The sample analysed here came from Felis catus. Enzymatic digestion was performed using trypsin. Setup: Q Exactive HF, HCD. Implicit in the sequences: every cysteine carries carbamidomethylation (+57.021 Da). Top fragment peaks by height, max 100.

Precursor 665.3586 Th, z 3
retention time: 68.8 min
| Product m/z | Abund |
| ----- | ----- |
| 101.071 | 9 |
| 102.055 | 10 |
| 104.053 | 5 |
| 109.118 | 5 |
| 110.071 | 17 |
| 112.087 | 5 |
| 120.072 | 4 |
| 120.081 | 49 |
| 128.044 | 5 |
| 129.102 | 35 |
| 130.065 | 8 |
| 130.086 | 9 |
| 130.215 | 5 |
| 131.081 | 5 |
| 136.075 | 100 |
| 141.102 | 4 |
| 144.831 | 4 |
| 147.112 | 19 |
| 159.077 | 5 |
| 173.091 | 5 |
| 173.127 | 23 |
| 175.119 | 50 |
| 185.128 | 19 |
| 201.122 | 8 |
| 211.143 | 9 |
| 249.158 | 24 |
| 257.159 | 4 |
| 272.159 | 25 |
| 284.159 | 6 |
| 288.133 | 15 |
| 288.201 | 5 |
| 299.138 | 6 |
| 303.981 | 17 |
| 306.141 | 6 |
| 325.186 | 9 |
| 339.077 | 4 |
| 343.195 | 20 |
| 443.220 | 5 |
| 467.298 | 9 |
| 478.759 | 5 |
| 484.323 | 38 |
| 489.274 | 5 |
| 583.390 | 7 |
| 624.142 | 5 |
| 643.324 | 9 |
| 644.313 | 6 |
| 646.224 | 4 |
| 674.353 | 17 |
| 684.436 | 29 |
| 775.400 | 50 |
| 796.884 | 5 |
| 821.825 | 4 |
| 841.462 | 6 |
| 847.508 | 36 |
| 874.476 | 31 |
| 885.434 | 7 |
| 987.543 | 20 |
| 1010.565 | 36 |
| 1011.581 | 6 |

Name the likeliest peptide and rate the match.
KRGWDQNVYYTVPLVR
Confidence in the match: 0.99
Other candidates: nothing close

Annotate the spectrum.
175.119: y1 +R, 484.323: y4 +PLV, 583.390: y5 +V, 684.436: y6 +T, 847.508: y7 +Y, 1010.565: y8 +Y, 643.324: b5, 885.434: b7 +QN, 443.220: b7^2, 257.159: y2-17, 467.298: y4-17, 101.071: immonium Q, 112.087: immonium R-17, 136.075: immonium Y

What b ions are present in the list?
b5 and b7.

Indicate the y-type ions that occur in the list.
y1, y4, y5, y6, y7 and y8.

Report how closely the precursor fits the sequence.
Compared with the calculated m/z (665.3584), the error amounts to +0.3 ppm.

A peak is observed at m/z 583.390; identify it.
m/z 583.390 = y5; the last 5 residues (VPLVR), charge 1+.